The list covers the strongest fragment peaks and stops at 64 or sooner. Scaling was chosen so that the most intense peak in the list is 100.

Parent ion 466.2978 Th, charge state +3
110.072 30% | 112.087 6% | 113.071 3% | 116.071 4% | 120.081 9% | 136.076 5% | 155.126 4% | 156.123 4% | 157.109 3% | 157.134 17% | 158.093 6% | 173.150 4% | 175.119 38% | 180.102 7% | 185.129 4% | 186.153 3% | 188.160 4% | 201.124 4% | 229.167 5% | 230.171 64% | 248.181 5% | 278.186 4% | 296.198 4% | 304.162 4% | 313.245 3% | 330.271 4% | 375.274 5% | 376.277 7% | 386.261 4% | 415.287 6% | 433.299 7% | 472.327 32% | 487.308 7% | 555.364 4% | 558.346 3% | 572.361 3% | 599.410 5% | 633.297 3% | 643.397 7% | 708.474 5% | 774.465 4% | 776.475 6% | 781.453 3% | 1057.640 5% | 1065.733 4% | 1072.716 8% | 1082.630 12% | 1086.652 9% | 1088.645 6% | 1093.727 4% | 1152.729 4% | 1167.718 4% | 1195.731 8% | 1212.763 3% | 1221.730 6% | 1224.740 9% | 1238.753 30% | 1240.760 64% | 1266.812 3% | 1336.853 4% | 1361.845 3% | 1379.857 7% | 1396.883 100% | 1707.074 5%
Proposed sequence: ALGK[TMT6plex]HK[TMT6plex]ER
Confidence: tentative
Precursor neutral mass: 1395.872 Da
Ion assignments:
imm H	110.072
imm R-NH3	112.087
y1-H2O	157.109
a2	157.134
y1-NH3	158.093
y1	175.119
b2	185.129
intact tag	230.171
y2	304.162
b4	599.410
y4-NH3	781.453
a6	1065.733
b6	1093.727
y6-NH3	1195.731
y6	1212.763
prec	1396.883

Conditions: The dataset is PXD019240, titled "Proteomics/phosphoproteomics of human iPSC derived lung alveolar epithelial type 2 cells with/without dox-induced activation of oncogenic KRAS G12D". Biological source: Homo sapiens. Recorded for this sample: strain: iPSC line with NKX2-1 GFP and SFTPC tdTomato reporters; material: iPSC-derived alveolar epithelial type 2 cells; genotype: doxycycline-inducible KRAS G12D in AAVS1; extract: whole proteome; tmt mix: doxycycline vs vehicle. The peptides come from proteins digested with trypsin. Note that the instrument was Q Exactive HF-X. Where isotope peaks gave a fragment's charge, it was converted to its singly charged m/z.